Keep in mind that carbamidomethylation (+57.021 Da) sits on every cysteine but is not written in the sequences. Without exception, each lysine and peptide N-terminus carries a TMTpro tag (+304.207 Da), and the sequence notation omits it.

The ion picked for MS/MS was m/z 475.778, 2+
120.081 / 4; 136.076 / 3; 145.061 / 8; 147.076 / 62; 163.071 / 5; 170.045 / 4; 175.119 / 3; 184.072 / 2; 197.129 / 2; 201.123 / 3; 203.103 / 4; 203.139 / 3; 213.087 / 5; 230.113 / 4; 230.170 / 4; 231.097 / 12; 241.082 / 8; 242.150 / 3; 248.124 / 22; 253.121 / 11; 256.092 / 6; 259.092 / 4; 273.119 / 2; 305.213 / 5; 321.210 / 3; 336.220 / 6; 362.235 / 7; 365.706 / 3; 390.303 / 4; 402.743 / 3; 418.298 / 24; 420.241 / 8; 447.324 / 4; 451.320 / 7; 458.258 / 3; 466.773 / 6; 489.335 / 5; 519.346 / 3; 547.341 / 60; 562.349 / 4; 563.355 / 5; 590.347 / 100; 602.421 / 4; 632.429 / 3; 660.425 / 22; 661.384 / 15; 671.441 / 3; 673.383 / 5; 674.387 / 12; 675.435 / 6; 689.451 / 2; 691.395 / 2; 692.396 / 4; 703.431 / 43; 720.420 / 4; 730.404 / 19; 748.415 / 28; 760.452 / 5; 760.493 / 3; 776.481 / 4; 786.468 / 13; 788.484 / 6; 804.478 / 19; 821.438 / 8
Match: DAVLTGA (0.55); alternatively DAVITGA (0.05)
Mass alone cannot separate the I and L versions.
Fragment ions under the best match: 147.076 (y2+), 230.113 (y3-H2O+), 248.124 (y3+), 305.213 (whole tag), 420.241 (b1+), 466.773 (p-H2O++), 562.349 (a3+), 590.347 (b3+), 675.435 (a4+), 703.431 (b4+), 776.481 (a5+), 786.468 (b5-H2O+), 804.478 (b5+)

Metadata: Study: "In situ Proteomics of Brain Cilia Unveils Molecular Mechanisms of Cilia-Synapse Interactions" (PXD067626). Species sampled: Mus musculus. Sample conditions: extract: streptavidin-enriched biotinylated proteins; fraction: fraction 3. Digestion enzyme: trypsin. For these spectra the fragmentation method was HCD.